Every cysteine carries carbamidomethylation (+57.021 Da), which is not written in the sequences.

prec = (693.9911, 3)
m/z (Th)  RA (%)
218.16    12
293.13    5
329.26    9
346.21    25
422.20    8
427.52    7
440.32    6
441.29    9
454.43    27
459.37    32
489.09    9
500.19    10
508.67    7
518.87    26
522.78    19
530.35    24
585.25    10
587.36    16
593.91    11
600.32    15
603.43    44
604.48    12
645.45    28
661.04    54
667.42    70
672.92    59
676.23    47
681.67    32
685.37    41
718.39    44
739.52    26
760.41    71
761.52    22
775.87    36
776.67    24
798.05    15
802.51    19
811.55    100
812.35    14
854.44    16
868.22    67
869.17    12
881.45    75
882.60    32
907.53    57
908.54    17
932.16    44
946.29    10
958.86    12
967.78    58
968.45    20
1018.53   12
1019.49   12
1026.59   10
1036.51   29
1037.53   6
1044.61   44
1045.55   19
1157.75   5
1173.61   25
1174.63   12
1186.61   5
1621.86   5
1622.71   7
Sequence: [Acetyl]-KTAFIDYYEM[Oxidation]DDALQAK
Assignment confidence: uncertain
Not ruled out: K[Acetyl]TAFIDYYEM[Oxidation]DDALQAK (outside chance)
Positional isomers that this scan does not fully resolve.
Observed mass: 2078.951 Da
Fragment assignments, assuming the first: [(218.16, "y2"), (346.21, "y3"), (459.37, "y4"), (530.35, "y5"), (645.45, "y6"), (760.41, "y7"), (907.53, "y8"), (454.43, "y8++"), (1036.51, "y9"), (518.87, "y9++"), (600.32, "y10++"), (681.67, "y11++"), (739.52, "y12++"), (603.43, "b5"), (881.45, "b7"), (1044.61, "b8"), (522.78, "b8++"), (1173.61, "b9"), (587.36, "b9++"), (661.04, "b10++"), (775.87, "b12++"), (1621.86, "b13"), (811.55, "b13++"), (868.22, "b14++"), (932.16, "b15++"), (967.78, "b16++"), (329.26, "y3-NH3"), (1018.53, "y9-H2O"), (1026.59, "b8-H2O"), (802.51, "b13-H2O++"), (441.29, "b7++ or y4-H2O"), (718.39, "b6 or b11++"), (604.48, "b5 isotope"), (761.52, "y7 isotope"), (882.60, "b7 isotope"), (908.54, "y8 isotope"), (1037.53, "y9 isotope"), (1045.55, "b8 isotope"), (1174.63, "b9 isotope"), (1622.71, "b13 isotope")]

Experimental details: The biological material was derived from Arabidopsis thaliana. The proteins underwent trypsin digestion. Instrument | LTQ Orbitrap Velos. Fragments were measured at unit resolution, so match them within 0.5 m/z.